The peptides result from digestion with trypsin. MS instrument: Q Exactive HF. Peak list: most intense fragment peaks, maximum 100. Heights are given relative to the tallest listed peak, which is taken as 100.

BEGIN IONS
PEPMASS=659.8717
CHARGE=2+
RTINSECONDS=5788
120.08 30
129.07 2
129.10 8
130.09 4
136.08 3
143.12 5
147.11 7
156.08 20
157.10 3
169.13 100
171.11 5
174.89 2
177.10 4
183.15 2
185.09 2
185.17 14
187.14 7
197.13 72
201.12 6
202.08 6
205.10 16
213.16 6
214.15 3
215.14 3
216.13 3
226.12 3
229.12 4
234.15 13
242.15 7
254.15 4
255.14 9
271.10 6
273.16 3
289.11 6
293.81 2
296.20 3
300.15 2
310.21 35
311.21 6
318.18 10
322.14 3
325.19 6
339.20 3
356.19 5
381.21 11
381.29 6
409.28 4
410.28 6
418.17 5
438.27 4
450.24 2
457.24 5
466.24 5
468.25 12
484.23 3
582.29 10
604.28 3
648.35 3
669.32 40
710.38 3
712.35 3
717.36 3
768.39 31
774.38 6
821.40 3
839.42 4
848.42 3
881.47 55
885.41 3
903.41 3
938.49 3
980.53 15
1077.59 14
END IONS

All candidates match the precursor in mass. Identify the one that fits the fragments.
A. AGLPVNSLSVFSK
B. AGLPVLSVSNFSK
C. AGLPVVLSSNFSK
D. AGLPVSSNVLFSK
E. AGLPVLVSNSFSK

E. Matched ions (b and y): 10 for A, 12 for B, 12 for C, 10 for D and 14 for E.

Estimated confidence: very high
Assigned peaks:
immonium F: 120.08
b2: 129.07
y1-H2O: 129.10
y1-NH3: 130.09
y1: 147.11
a3: 214.15
y2-H2O: 216.13
y2: 234.15
b3: 242.15
internal SNS-H2O: 271.10
internal SNS: 289.11
internal LPV: 310.21
internal SFS: 322.14
b4: 339.20
y3: 381.21
internal PVLV: 409.28
a5: 410.28
b5: 438.27
y4-H2O: 450.24
y4: 468.25
y5: 582.29
y6: 669.32
y7: 768.39
y8: 881.47
y9: 980.53
y10: 1077.59